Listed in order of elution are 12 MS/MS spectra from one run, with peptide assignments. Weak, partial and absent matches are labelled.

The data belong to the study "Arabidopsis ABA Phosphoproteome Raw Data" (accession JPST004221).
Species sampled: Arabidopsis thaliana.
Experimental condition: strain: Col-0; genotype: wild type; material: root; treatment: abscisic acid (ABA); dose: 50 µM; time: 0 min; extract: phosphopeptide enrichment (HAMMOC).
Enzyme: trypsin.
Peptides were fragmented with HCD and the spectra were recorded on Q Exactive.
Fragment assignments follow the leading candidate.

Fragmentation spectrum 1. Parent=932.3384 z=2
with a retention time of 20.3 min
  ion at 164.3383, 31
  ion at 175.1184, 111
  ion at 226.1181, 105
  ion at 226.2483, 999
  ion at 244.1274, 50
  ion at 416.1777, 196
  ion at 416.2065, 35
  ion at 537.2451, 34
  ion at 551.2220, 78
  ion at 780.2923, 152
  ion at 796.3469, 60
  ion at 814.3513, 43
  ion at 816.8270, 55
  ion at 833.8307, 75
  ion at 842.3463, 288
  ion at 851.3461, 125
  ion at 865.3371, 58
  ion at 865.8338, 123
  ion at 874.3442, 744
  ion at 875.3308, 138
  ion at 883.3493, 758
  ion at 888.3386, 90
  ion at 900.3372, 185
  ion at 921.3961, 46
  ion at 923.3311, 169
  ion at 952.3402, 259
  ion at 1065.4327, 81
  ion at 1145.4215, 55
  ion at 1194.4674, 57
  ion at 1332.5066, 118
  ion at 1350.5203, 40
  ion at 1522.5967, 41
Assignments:
m/z 883.3493: prec-H3PO4^2
m/z 952.3402: y8
m/z 416.1777: b4
m/z 900.3372: prec-CH4SO^2
m/z 923.3311: prec-H2O^2
m/z 780.2923: y6
m/z 175.1184: y1
m/z 226.1181: b2-H2O
m/z 888.3386: y8-CH4SO
m/z 1065.4327: y9
m/z 551.2220: y4
m/z 1194.4674: y10
m/z 244.1274: b2
m/z 814.3513: b8-H3PO4
m/z 1350.5203: y12-H3PO4
Putative peptide: DKGDSS[Phospho]EIGDNDM[Oxidation]NDR (confidence 0.60); alternatively DKGDS[Phospho]SEIGDNDM[Oxidation]NDR (confidence 0.35)
The peaks do not settle the modification site.

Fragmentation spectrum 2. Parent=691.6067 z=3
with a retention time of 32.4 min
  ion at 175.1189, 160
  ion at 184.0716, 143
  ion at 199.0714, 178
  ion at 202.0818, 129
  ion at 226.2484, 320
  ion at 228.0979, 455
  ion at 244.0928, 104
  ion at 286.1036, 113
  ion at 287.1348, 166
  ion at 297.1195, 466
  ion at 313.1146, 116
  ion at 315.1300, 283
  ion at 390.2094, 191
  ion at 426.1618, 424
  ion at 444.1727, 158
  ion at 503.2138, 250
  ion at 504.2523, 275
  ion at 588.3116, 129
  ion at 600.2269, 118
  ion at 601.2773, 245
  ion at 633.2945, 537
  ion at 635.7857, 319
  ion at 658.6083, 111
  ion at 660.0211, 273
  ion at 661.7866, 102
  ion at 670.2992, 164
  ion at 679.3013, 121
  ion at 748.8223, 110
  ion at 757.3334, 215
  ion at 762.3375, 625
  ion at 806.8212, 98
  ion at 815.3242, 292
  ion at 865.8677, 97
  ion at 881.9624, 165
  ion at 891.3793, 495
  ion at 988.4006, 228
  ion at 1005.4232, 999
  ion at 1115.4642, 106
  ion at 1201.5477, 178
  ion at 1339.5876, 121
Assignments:
m/z 1005.4232: y8
m/z 762.3375: y6
m/z 633.2945: y5
m/z 891.3793: y7
m/z 297.1195: b3-H2O
m/z 228.0979: b2
m/z 426.1618: b4-H2O
m/z 635.7857: y11-H3PO4^2
m/z 815.3242: y14^2
m/z 315.1300: b3
m/z 504.2523: y4
m/z 503.2138: y8^2
m/z 601.2773: y10^2
m/z 988.4006: y8-NH3
m/z 390.2094: y3
m/z 1201.5477: y10
m/z 287.1348: a3
m/z 175.1189: y1
m/z 444.1727: b4
m/z 184.0716: internal NS-H2O
m/z 202.0818: internal NS
m/z 679.3013: y12-H3PO4^2
m/z 600.2269: b6-H2O
m/z 244.0928: internal NE
Putative peptide: [Acetyl]-ANSESSSS[Phospho]PVNEEENSQR (confidence 0.98)
Residues whose order the peaks leave open: A1-N2, S5-S8, P9-V10, S16-Q17

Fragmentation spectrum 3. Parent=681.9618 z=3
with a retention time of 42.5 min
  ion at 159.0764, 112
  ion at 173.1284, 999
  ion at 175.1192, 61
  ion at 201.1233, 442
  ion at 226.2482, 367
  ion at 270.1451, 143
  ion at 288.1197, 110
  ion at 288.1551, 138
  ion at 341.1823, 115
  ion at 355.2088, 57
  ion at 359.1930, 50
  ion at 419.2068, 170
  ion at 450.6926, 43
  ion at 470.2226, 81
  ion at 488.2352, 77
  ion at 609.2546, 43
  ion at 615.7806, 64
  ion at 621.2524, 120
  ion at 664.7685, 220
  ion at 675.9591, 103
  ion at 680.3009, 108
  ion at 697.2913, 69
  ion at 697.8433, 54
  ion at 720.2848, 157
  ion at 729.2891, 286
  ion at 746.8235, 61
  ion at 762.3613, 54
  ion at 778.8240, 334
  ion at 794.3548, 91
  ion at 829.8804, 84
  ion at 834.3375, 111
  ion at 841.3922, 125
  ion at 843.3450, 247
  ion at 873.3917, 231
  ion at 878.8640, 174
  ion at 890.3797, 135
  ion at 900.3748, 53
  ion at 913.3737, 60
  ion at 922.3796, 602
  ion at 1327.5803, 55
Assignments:
m/z 173.1284: a2
m/z 922.3796: y16^2
m/z 201.1233: b2
m/z 778.8240: y13^2
m/z 729.2891: y12^2
m/z 873.3917: y16-H3PO4^2
m/z 664.7685: y11^2
m/z 878.8640: y15^2
m/z 419.2068: y3
m/z 720.2848: y12-H2O^2
m/z 270.1451: b3-H2O
m/z 288.1551: b3
m/z 890.3797: y16-CH4SO^2
m/z 621.2524: y10^2
m/z 341.1823: b4-H2O
m/z 159.0764: internal SA
m/z 834.3375: y14-H2O^2
m/z 288.1197: internal SAE
m/z 680.3009: y12-H3PO4^2
m/z 675.9591: prec-H2O^3
m/z 794.3548: y14-H3PO4^2
m/z 829.8804: y15-H3PO4^2
m/z 470.2226: b5-H2O
m/z 488.2352: b5
m/z 697.2913: y12-CH4SO^2
m/z 615.7806: y11-H3PO4^2
m/z 746.8235: y13-CH4SO^2
m/z 175.1192: y1
m/z 913.3737: y16-H2O^2
m/z 355.2088: y3-CH4SO
m/z 900.3748: y7
m/z 359.1930: b4
m/z 450.6926: y7^2
Putative peptide: SLSAEVESPEDGSRT[Phospho]PM[Oxidation]R (confidence 0.70); alternatively SLSAEVESPEDGS[Phospho]RTPM[Oxidation]R (confidence 0.25)
The peaks do not settle the modification site.

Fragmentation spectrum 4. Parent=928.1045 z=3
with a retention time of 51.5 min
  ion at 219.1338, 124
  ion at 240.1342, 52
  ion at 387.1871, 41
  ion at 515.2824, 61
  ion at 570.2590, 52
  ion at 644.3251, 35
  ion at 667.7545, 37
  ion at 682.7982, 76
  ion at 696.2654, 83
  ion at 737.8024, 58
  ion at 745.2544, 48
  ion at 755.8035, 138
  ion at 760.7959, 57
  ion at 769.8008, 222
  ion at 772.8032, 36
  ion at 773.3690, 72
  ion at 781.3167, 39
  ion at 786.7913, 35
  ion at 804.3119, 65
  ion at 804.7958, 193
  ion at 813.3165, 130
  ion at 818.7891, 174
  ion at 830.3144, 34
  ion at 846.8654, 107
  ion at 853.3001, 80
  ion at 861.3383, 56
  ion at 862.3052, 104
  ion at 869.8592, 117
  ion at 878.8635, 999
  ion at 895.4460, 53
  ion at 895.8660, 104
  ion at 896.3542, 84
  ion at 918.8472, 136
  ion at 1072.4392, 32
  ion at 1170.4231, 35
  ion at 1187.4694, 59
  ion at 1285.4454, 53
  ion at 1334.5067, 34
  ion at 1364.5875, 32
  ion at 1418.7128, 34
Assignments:
m/z 682.7982: y12^2
m/z 895.4460: prec-H3PO4^3
m/z 1418.7128: b14
m/z 1364.5875: y12
Putative peptide: SHLRPPGNISGSQSPPVES[Phospho]PGSYHSK (confidence 0.30); alternatively SHLRPPGNISGSQSPPVESPGSYHS[Phospho]K (confidence 0.15); alternatively SHLRPPGNISGSQSPPVESPGS[Phospho]YHSK (confidence 0.10)
The peaks do not settle the modification site.

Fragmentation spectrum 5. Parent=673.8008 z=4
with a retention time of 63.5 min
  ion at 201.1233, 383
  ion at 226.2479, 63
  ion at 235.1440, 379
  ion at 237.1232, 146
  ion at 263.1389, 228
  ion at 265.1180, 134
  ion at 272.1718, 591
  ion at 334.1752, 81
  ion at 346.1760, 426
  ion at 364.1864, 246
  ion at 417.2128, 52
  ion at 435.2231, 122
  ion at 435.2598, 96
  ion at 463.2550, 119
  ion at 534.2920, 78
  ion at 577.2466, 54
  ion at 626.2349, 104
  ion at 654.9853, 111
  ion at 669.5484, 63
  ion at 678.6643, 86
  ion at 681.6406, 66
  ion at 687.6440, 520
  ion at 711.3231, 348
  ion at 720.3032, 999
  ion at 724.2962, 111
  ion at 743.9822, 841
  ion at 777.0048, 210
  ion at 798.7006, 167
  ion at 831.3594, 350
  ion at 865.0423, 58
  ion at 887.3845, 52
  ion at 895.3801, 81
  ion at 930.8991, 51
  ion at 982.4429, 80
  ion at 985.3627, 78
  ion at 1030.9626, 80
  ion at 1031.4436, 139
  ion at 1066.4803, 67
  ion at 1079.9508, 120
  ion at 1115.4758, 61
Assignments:
m/z 720.3032: y19^3
m/z 743.9822: y20^3
m/z 272.1718: y2
m/z 346.1760: b3-H2O
m/z 201.1233: b2
m/z 235.1440: internal YV-CO
m/z 831.3594: y22^3
m/z 364.1864: b3
m/z 263.1389: internal YV
m/z 777.0048: y21^3
m/z 237.1232: internal TY-CO
m/z 265.1180: internal TY
m/z 435.2231: internal TYVA
m/z 1079.9508: y19^2
m/z 463.2550: b4
m/z 724.2962: y13^2
m/z 626.2349: y11^2
m/z 435.2598: a4
m/z 334.1752: internal YVA
m/z 982.4429: b18-NH3^2
m/z 1030.9626: y19-H3PO4^2
m/z 534.2920: b5
m/z 985.3627: y9
m/z 1066.4803: y20-H3PO4^2
m/z 669.5484: prec-NH3^4
m/z 1115.4758: y20^2
m/z 865.0423: y23^3
m/z 577.2466: y11-H3PO4^2
m/z 887.3845: y9-H3PO4
Putative peptide: VTYVAPPRPPS[Phospho]PVHEGSEEGSS[Phospho]PR (confidence 0.80); alternatively VTYVAPPRPPS[Phospho]PVHEGSEEGS[Phospho]SPR (confidence 0.10)
The peaks do not settle the modification site.

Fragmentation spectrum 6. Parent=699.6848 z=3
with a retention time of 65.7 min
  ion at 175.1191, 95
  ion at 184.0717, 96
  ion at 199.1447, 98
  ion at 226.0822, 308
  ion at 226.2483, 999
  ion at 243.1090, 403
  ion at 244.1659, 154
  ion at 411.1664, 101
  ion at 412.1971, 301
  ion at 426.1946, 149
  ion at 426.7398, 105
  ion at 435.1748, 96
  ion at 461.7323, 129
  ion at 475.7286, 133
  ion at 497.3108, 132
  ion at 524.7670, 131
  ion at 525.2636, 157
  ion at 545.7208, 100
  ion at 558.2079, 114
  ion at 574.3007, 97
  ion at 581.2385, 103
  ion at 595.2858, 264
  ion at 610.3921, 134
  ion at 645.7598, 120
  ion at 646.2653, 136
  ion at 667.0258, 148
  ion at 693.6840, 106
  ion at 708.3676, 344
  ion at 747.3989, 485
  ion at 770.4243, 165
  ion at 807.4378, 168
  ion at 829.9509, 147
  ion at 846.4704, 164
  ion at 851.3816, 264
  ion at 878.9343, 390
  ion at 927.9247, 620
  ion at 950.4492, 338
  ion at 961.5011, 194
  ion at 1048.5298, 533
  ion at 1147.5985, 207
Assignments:
m/z 1048.5298: y9
m/z 747.3989: y6
m/z 950.4492: b8
m/z 851.3816: b7
m/z 1147.5985: y10
m/z 961.5011: y8
m/z 770.4243: y14^2
m/z 846.4704: y7
m/z 525.2636: b9^2
m/z 426.1946: b7^2
m/z 667.0258: prec-H3PO4^3
m/z 475.7286: b8^2
m/z 524.7670: y9^2
m/z 558.2079: b4
m/z 693.6840: prec-H2O^3
m/z 426.7398: b8-H3PO4^2
m/z 199.1447: internal VV
m/z 574.3007: y10^2
m/z 175.1191: y1
Putative peptide: YARS[Phospho]PPVVVSDVSEDKLR (confidence 0.90)
Residues whose order the peaks leave open: Y1-S4, P5-V7, S13-L17

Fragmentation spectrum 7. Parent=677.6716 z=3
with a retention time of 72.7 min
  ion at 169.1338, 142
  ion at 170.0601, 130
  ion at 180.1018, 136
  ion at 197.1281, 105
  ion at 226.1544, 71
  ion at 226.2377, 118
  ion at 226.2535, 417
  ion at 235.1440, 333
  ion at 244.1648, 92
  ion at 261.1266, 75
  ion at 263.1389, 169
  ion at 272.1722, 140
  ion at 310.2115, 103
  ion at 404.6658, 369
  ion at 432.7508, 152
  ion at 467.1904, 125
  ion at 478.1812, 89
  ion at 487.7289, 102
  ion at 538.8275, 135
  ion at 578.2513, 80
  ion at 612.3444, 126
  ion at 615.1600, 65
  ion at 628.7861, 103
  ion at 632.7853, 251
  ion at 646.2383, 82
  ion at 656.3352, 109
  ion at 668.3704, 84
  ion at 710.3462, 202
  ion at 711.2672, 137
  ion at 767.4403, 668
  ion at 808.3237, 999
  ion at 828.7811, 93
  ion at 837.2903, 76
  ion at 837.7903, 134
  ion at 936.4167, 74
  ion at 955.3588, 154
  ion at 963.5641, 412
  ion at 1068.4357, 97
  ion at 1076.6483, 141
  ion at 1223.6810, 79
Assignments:
m/z 808.3237: y7
m/z 767.4403: b7
m/z 963.5641: b9
m/z 404.6658: y7^2
m/z 632.7853: y11^2
m/z 710.3462: y7-H3PO4
m/z 955.3588: y8
m/z 432.7508: b8^2
m/z 169.1338: internal VP-CO
m/z 1076.6483: b10
m/z 711.2672: y6
m/z 538.8275: b10^2
m/z 612.3444: b11^2
m/z 656.3352: prec-CH4SO^3
m/z 197.1281: internal VP
m/z 310.2115: internal PVL
m/z 1068.4357: y9
m/z 244.1648: y2
m/z 478.1812: y8^2
m/z 668.3704: b6
m/z 1223.6810: b11
m/z 261.1266: internal LM[Oxidation]
m/z 226.1544: b2
Putative peptide: KPQNLSVPVLM[Oxidation]PGDNT[Phospho]PK (confidence 0.99)
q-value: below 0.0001
Residues whose order the peaks leave open: K1-P2, Q3-S6, G13-T16, P17-K18

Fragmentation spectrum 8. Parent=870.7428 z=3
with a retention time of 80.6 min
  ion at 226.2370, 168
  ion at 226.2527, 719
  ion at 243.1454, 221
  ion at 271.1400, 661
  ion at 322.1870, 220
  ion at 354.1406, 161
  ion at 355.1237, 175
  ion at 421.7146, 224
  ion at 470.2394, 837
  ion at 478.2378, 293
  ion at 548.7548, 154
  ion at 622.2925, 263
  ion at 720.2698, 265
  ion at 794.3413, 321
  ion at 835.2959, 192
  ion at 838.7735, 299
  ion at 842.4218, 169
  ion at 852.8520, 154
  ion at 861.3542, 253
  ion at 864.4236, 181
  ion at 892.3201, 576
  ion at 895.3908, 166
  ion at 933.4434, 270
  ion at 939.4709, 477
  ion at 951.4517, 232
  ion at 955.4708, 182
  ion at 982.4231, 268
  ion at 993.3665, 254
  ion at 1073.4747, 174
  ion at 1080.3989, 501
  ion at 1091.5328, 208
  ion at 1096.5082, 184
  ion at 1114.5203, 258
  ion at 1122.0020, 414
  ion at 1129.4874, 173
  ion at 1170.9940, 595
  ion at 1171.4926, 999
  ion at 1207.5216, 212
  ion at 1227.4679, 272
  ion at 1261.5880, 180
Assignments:
m/z 470.2394: y9^2
m/z 939.4709: y9
m/z 421.7146: y8^2
m/z 1207.5216: y11
m/z 355.1237: b4-NH3
m/z 842.4218: y8
m/z 354.1406: b4-H2O
Putative peptide: ENGALTAATTTTTAVTS[Phospho]PPPMASSPR (confidence 0.40); alternatively ENGALTAATTTTTAVT[Phospho]SPPPMASSPR (confidence 0.15)
The peaks do not settle the modification site.

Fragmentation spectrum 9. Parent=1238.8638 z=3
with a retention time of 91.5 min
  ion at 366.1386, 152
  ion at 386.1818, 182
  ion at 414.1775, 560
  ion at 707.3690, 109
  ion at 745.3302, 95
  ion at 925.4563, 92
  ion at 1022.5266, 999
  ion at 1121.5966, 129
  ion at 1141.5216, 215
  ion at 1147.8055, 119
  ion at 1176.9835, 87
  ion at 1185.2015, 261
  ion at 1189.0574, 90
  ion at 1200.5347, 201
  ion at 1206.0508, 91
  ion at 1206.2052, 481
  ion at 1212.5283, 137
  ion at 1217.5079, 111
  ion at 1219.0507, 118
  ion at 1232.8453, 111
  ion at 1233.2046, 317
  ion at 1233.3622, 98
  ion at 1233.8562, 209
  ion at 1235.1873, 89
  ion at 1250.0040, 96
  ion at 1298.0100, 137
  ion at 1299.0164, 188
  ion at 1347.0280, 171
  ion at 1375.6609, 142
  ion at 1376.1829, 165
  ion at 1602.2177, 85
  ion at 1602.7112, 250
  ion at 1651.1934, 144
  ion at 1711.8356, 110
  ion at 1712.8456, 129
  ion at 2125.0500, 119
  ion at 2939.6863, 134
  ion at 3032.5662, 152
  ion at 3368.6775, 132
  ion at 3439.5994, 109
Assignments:
m/z 1022.5266: y10
m/z 414.1775: b3
m/z 1206.2052: prec-H3PO4^3
m/z 1602.7112: y32-H3PO4^2 iso1
m/z 386.1818: a3
m/z 1347.0280: b25^2
m/z 1651.1934: y32^2
m/z 1121.5966: y11
m/z 1712.8456: y17 iso1
m/z 1232.8453: prec-H2O^3
m/z 1711.8356: y17
m/z 707.3690: y7
m/z 745.3302: b6
m/z 1602.2177: y32-H3PO4^2
Putative peptide: [Acetyl]-AYHPAYTETM[Oxidation]S[Phospho]MGGGSSHGGGQQYVPFATSSGSLR (confidence 0.15); alternatively [Acetyl]-AYHPAYTETM[Oxidation]SMGGGS[Phospho]SHGGGQQYVPFATSSGSLR (confidence 0.15); alternatively [Acetyl]-AYHPAYTETM[Oxidation]SMGGGSS[Phospho]HGGGQQYVPFATSSGSLR (confidence 0.10); alternatively [Acetyl]-AYHPAYT[Phospho]ETM[Oxidation]SMGGGSSHGGGQQYVPFATSSGSLR (confidence 0.05)
The peaks do not settle the modification site.

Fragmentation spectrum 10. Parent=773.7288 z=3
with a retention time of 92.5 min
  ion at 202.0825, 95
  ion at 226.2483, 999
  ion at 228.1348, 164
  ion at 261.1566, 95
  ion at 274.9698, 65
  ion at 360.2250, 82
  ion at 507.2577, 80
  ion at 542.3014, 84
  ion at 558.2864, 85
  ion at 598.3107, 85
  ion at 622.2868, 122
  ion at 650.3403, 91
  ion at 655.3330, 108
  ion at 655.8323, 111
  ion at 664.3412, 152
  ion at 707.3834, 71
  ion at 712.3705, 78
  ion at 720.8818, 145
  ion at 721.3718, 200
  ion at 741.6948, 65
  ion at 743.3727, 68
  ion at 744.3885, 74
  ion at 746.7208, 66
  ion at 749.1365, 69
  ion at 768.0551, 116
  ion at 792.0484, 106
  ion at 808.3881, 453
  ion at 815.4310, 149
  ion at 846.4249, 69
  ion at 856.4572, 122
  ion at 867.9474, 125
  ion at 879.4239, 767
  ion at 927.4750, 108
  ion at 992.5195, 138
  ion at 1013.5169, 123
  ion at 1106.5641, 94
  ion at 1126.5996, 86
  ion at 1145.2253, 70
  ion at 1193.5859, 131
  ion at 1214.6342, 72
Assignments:
m/z 879.4239: y9
m/z 808.3881: y8
m/z 228.1348: b2
m/z 664.3412: b12^2
m/z 815.4310: y9-CH4SO
m/z 720.8818: b13^2
m/z 992.5195: y10
m/z 1193.5859: y12
m/z 867.9474: y17^2
m/z 1013.5169: b9
m/z 622.2868: y6
m/z 768.0551: prec-NH3^3
m/z 655.8323: b12-NH3^2
m/z 655.3330: b12-H2O^2
m/z 202.0825: internal SN
m/z 261.1566: y3
m/z 1106.5641: y11
m/z 1126.5996: b10
m/z 598.3107: b11-H2O^2
m/z 558.2864: y6-CH4SO
m/z 542.3014: internal PPFSI
m/z 360.2250: y4
m/z 507.2577: b9^2
m/z 712.3705: b13-NH3^2
m/z 744.3885: y8-CH4SO
Putative peptide: LNDNKPPFSISNIASVM[Oxidation]DVGGK (confidence 0.99)
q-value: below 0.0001
Residues whose order the peaks leave open: L1-N2, D3-K5, P6-S9, S15-V16, M17-D18, G20-K22

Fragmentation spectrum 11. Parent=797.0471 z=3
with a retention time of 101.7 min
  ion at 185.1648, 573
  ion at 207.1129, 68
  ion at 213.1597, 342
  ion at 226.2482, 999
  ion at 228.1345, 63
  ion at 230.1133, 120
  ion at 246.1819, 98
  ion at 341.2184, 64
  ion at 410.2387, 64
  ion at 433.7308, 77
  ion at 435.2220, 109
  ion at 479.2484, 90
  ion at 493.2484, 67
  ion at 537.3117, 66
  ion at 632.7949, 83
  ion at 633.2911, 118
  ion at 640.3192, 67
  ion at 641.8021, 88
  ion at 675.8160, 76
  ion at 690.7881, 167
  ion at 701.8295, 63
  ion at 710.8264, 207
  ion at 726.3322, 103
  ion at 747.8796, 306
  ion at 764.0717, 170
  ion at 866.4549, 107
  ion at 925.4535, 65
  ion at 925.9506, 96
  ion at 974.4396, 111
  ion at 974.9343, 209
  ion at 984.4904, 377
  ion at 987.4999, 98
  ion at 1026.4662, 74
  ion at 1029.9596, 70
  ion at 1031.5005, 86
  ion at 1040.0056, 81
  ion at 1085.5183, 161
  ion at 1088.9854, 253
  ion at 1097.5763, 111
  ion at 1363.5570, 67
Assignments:
m/z 185.1648: a2
m/z 984.4904: y10
m/z 213.1597: b2
m/z 1088.9854: y20^2
m/z 974.9343: y18^2 iso1
m/z 974.4396: y18^2
m/z 1097.5763: y11
m/z 726.3322: y20^3
m/z 925.9506: y18-H3PO4^2 iso1
m/z 1040.0056: y20-H3PO4^2
m/z 1029.9596: y19-NH3^2
m/z 537.3117: y5
m/z 925.4535: y18-H3PO4^2
Putative peptide: VITQS[Phospho]FSSTNFLGEGGFGPVHK (confidence 0.20); alternatively VITQSFS[Phospho]STNFLGEGGFGPVHK (confidence 0.15); alternatively VITQSFSS[Phospho]TNFLGEGGFGPVHK (confidence 0.15); alternatively VITQSFSST[Phospho]NFLGEGGFGPVHK (confidence 0.05)
The peaks do not settle the modification site.

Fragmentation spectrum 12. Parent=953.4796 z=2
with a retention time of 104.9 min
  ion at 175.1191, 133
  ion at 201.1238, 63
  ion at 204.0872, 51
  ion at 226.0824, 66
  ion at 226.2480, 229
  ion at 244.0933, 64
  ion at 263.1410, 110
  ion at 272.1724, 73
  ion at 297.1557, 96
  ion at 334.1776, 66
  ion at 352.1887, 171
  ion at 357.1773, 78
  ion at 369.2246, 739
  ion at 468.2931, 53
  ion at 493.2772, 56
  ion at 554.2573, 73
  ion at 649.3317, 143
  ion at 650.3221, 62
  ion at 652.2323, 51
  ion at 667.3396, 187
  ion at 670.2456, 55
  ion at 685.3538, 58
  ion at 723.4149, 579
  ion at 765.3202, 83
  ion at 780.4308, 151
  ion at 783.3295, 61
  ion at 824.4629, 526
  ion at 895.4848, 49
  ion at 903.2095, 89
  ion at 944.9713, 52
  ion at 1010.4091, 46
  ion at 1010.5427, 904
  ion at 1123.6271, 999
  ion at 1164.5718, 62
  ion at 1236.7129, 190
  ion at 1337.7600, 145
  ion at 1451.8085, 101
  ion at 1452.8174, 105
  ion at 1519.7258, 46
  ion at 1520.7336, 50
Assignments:
m/z 1123.6271: y10
m/z 1010.5427: y9
m/z 369.2246: y3
m/z 723.4149: y7
m/z 824.4629: y8
m/z 1236.7129: y11
m/z 1337.7600: y12
m/z 175.1191: y1
m/z 1452.8174: y13 iso1
m/z 1451.8085: y13
m/z 765.3202: b7-H2O
m/z 357.1773: b4-H3PO4
m/z 272.1724: y2
m/z 244.0933: b3-H3PO4
m/z 783.3295: b7
m/z 685.3538: b7-H3PO4
m/z 670.2456: b6
m/z 468.2931: y4
m/z 944.9713: prec-NH3^2
m/z 652.2323: b6-H2O
m/z 1520.7336: b14-H2O iso1
m/z 1519.7258: b14-H2O
Putative peptide: SSS[Phospho]LNTIIWTPASVPPR (confidence 0.45); alternatively SS[Phospho]SLNTIIWTPASVPPR (confidence 0.30); alternatively S[Phospho]SSLNTIIWTPASVPPR (confidence 0.20)
The peaks do not settle the modification site.